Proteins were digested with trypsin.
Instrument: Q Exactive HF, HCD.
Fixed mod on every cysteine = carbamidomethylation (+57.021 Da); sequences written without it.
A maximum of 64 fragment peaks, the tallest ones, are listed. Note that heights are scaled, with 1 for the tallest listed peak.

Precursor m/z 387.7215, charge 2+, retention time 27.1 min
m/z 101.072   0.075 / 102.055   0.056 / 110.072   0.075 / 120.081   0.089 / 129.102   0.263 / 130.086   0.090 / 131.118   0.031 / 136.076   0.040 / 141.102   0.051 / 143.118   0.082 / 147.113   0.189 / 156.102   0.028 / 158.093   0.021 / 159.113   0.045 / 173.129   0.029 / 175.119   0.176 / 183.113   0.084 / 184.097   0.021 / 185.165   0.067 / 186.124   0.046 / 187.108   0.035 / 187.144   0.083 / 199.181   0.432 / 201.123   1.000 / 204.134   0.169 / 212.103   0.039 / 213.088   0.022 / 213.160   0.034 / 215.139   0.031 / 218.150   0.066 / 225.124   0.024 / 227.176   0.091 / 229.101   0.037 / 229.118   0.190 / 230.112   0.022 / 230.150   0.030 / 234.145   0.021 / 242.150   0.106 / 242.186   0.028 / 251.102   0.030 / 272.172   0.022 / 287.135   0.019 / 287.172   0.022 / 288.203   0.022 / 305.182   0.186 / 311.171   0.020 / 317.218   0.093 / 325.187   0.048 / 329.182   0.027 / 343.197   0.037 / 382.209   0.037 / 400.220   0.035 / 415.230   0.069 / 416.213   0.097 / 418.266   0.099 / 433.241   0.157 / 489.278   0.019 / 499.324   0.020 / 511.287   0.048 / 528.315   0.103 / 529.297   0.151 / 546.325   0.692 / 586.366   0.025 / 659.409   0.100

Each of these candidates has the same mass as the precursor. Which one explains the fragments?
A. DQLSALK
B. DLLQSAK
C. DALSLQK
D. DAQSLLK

Answer B: DLLQSAK. How many b and y ions match? 3 for A, 7 for B, 2 for C and 2 for D.

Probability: 99%
Peak identities:
mz,ion
147.113,y1
218.150,y2
305.182,y3
433.241,y4
546.325,y5
659.409,y6
229.118,b2
129.102,y1-H2O
130.086,y1-NH3
287.172,y3-H2O
415.230,y4-H2O
416.213,y4-NH3
528.315,y5-H2O
529.297,y5-NH3
201.123,a2
199.181,internal LL-CO
227.176,internal LL
242.150,internal LQ
287.135,internal QSA
311.171,internal LQS-H2O
329.182,internal LQS
400.220,internal LQSA
101.072,immonium Q